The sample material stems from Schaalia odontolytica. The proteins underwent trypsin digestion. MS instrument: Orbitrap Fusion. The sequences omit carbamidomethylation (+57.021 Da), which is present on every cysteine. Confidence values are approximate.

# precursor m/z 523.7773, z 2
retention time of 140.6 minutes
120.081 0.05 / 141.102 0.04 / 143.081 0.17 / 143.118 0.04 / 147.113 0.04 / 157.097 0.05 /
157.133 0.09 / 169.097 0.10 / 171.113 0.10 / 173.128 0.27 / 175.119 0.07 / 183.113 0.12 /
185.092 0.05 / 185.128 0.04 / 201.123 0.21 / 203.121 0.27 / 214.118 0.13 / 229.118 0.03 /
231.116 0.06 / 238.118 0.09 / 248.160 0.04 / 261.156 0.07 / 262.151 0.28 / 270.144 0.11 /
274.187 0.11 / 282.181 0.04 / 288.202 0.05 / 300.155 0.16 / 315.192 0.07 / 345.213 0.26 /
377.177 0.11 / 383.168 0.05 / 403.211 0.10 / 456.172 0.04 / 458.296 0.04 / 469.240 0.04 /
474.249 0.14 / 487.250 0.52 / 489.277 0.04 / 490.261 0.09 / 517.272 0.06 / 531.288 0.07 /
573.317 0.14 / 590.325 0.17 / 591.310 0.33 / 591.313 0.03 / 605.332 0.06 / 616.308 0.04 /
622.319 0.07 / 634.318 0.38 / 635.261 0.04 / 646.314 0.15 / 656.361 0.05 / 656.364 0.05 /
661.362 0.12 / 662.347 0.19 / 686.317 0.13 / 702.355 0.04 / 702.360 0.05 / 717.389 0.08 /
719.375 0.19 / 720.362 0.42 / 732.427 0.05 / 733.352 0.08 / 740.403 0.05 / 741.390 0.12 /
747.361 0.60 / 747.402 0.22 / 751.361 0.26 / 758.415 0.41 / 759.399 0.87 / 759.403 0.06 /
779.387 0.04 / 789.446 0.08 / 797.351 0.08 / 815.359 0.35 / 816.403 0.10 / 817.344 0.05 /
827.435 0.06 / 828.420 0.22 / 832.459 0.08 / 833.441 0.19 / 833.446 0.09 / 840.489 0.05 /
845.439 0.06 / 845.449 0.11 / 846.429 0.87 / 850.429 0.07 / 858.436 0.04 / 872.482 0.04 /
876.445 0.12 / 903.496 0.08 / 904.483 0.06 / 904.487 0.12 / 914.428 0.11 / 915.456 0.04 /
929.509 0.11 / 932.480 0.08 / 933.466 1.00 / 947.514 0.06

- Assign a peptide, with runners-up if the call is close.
  LGELFPEGGK
Assignment confidence: 0.99
Alternatives: none in contention

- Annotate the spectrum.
  120.081 is immonium F, 143.118 is a2, 147.113 is y1, 171.113 is b2, 261.156 is y3, 300.155 is b3, 469.240 is y5-H2O, 487.250 is y5, 616.308 is y6-H2O, 634.318 is y6, 747.402 is y7, 858.436 is y8-H2O, 876.445 is y8, 915.456 is y9-H2O, 933.466 is y9

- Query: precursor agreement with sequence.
  theoretical_mz=523.7795; error=-4.2 ppm.